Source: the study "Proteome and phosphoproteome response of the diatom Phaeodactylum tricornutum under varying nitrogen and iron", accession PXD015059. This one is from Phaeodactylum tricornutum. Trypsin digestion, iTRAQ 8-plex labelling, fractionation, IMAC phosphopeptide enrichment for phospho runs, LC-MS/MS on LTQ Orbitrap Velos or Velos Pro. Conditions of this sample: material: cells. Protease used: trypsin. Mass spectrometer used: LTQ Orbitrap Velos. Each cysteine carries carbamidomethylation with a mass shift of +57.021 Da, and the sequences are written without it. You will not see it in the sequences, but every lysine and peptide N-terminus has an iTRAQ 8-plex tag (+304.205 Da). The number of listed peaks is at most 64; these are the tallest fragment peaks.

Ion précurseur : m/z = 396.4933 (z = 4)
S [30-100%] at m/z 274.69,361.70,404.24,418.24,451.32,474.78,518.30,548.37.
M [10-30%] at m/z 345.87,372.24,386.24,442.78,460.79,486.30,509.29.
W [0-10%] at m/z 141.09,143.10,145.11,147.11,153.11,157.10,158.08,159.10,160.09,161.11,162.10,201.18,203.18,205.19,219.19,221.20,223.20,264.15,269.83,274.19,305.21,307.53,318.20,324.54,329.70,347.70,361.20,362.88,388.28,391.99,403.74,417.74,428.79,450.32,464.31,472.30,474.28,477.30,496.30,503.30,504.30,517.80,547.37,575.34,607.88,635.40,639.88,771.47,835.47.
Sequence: RM[+15.9949]NLISPK
Probability: 98%
Chemical formula: C55[13C]14H123N19[15N]2O18S
Calculated monoisotopic mass: 1581.9486 Da
Mass error: -2.8 ppm
Share of listed intensity explained: 64%
Backbone bonds with an ion: 5 of 7
Protein: Geranylgeranyl diphosphate reductase, chloroplastic (PTTT1_LOCUS1495, A0A8J9T4A5)
Location: 3-10
Neutral mass: 1581.944 Da
Order taken from the database: R1-N3
Fragment assignments: 418.24: b4²⁺ | 274.69: y2²⁺ | 361.70: b3²⁺ | 451.32: y1 | 548.37: y2 | 518.30: b6²⁺ | 474.78: b5²⁺ | 509.29: b6-H2O²⁺ | 635.40: y3 | 318.20: y3²⁺ | 835.47: b4 | 305.21: intact tag | 771.47: b4-CH4SO | 391.99: parent-H2O⁴⁺